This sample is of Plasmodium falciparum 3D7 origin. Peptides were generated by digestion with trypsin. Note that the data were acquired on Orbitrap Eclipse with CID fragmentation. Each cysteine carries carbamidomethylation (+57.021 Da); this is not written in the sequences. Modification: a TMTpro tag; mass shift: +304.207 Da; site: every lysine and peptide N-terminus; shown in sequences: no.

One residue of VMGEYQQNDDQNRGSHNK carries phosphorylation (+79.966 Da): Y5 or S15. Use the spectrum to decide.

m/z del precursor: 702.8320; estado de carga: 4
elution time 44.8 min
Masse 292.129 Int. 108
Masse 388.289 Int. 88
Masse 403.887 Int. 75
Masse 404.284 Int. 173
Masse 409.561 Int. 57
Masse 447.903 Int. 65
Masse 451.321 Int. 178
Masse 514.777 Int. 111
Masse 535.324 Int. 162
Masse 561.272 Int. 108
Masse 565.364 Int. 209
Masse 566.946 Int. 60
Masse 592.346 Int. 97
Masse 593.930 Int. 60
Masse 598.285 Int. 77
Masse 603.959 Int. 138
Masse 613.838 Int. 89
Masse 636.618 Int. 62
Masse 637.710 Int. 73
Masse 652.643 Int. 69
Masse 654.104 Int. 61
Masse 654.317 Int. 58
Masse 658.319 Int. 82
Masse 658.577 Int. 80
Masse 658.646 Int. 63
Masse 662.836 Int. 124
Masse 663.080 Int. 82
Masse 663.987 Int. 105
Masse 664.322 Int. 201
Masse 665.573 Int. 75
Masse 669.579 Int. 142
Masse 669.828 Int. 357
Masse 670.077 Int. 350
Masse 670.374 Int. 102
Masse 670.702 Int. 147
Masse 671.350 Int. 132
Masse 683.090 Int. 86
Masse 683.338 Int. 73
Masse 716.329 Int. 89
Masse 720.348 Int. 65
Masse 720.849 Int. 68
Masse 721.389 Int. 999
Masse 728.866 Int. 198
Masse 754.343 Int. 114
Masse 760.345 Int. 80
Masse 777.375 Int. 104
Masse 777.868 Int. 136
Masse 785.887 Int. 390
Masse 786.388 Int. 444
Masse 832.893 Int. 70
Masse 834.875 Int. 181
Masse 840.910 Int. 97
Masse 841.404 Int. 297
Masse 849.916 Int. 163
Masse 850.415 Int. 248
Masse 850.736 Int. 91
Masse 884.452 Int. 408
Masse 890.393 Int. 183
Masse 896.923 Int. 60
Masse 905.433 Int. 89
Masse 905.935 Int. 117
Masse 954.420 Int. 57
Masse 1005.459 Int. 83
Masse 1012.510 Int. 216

Site = S15; peptide = VMGEYQQNDDQNRGS[+79.9663]HNK. Putting the modification on S15 matches y11++ at 834.875, b5 at 884.452 and b6 at 1012.510; putting it on Y5 does not.

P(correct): 99%
Fragment matches: int YQ 292.129, b1 404.284, y1 451.321, b2 535.324, y2 565.364, b3 592.346, y8-H3PO4++ 613.838, y8-NH3++ 654.317, y9-H3PO4++ 671.350, y9++ 720.348, y9++ 13C 720.849, b4 721.389, y10-H3PO4++ 728.866, y11-H3PO4++ 785.887, y11-H3PO4++ 13C 786.388, y11++ 834.875, y12-H3PO4++ 849.916, y12-H3PO4++ 13C 850.415, b5 884.452, y12-NH3++ 890.393, y13-NH3++ 954.420, b6 1012.510